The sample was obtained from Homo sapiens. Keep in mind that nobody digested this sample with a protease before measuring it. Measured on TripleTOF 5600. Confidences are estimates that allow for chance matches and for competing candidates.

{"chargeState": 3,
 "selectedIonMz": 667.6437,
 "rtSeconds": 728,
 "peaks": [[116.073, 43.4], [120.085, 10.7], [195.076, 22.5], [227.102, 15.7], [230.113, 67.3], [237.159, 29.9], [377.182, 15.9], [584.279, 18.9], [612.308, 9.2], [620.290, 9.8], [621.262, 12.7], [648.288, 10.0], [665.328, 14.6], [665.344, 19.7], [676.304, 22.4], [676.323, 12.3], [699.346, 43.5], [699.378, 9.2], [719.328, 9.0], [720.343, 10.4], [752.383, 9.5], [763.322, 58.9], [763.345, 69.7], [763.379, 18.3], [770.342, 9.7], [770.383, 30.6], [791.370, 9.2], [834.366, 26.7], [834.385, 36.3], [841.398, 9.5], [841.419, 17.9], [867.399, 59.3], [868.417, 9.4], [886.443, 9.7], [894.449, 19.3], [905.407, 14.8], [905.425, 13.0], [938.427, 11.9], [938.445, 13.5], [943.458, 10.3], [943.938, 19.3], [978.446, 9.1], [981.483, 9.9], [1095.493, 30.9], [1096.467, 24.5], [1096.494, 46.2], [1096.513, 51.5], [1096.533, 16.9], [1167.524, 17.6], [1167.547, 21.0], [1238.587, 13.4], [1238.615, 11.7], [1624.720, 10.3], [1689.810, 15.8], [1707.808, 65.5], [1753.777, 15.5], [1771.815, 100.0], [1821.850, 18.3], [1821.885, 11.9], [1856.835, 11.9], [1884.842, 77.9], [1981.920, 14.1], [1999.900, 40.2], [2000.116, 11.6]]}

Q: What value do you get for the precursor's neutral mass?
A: Take the m/z, subtract 1.00728, multiply what remains by 3, and you get 1999.909 Da.

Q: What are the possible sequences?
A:
1. TQFVRFDSDAASQRM[+15.9949]EP, 99%

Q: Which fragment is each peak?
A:
| m/z | ion |
|---|---|
| 676.304 | y5 |
| 763.345 | y6 +S |
| 834.385 | y7 +A |
| 905.407 | y8 +A |
| 1624.720 | y14 |
| 1771.815 | y15 +F |
| 230.113 | b2 +TQ |
| 377.182 | b3 +F |
| 894.449 | b7 |
| 981.483 | b8 +S |
| 1096.513 | b9 +D |
| 1167.547 | b10 +A |
| 584.279 | b10(2+) |
| 1238.587 | b11 +A |
| 227.102 | y2-H2O |
| 612.308 | y5-CH4SO |
| 699.346 | y6-CH4SO |
| 770.383 | y7-CH4SO |
| 841.419 | y8-CH4SO |
| 1707.808 | y15-CH4SO |
| 1753.777 | y15-H2O |
| 1821.850 | b16-CH4SO |

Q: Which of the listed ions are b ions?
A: b2, b3, b7, b8, b9, b10 and b11.

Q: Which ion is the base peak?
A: The peak at m/z 1771.815 is assigned to y15, which represents the last 15 residues (FVRFDSDAASQRMEP), charge 1+.